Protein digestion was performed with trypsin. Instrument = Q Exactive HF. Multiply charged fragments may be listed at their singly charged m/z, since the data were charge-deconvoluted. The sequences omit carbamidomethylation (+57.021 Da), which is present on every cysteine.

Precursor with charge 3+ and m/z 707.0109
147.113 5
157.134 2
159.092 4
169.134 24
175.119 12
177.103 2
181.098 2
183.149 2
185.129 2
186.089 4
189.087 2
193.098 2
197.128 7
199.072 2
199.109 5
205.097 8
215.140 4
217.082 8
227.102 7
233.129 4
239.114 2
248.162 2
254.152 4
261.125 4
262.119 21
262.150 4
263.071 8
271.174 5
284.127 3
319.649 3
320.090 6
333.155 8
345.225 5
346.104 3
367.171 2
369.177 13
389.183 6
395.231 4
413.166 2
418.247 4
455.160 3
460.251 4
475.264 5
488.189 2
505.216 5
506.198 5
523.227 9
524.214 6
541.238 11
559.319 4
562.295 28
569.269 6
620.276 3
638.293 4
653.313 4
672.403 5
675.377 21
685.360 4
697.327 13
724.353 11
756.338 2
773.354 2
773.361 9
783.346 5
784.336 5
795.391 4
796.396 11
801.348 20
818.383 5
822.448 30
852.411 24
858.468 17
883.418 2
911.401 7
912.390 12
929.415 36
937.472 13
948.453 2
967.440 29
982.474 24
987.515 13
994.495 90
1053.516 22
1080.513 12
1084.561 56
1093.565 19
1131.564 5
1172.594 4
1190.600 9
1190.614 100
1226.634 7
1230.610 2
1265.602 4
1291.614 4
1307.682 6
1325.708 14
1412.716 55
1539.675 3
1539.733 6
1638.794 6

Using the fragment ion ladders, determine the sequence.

Charge 3+ and m/z 707.0109 put the neutral mass of the precursor at 2118.011 Da.

The y ions, taken from the C-terminus, build up from water plus a proton (19.018):
y1 175.119: +156.101 = R
y2 262.150: +87.031 = S
y4 475.264: +213.114 = maybe G + R, or N + V; order not shown
y5 562.295: +87.031 = S
y6 675.377: +113.082 = L/I
y7 822.448: +147.071 = F
y8 937.472: +115.024 = D
y9 994.495: +57.023 = G
y10 1093.565: +99.070 = V
y11 1190.614: +97.049 = P
Last y ion to MH+: 928.40 = residues not identified by this step

The b ladder begins at 1.007 (a proton) and is read from the N-terminus:
b(n) 367.171: +366.164 = residues not identified by this step
b(n) 541.238: +174.067 = tentatively S + S
b(n) 638.293: +97.055 = P
b(n) 801.348: +163.055 = Y
b(n) 929.415: +128.067 = Q

Reading, N- to C-terminus: [gap 366.164][gap 174.067]PYQPVGDFLS[gap 213.114]SR (unresolved stretches are given as masses). Leu and Ile weigh the same, so both are written L.

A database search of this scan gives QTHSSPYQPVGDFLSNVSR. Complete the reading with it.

QTH accounts for the 366.164 gap (calc. 366.165).
SS accounts for the 174.067 gap (calc. 174.064).
NV accounts for the 213.114 gap (calc. 213.111).
Whole peptide: calculated 2118.013 Da, measured 2118.011.

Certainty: firm
Peak annotations: 1190.614 = y11, 994.495 = y9, 929.415 = b8, 822.448 = y7, 562.295 = y5, 169.134 = int PV-CO, 675.377 = y6, 262.119 = b5-H2O++, 801.348 = b7, 1093.565 = y10, 937.472 = y8, 369.177 = int PVGD, 175.119 = y1, 912.390 = b8-NH3, 541.238 = b5, 773.361 = a7, 523.227 = b5-H2O, 911.401 = b8-H2O, 197.128 = int PV, 524.214 = b5-NH3, 389.183 = int PYQ, 1539.733 = b14-H2O, 475.264 = y4, 784.336 = b7-NH3, 505.216 = b9-NH3++, 783.346 = b7-H2O, 262.150 = y2, 638.293 = b6, 233.129 = int PY-CO, 261.125 = int PY, 1172.594 = y11-H2O, 254.152 = int PVG, 319.649 = b6++, 620.276 = b6-H2O, 367.171 = b3, 239.114 = int TH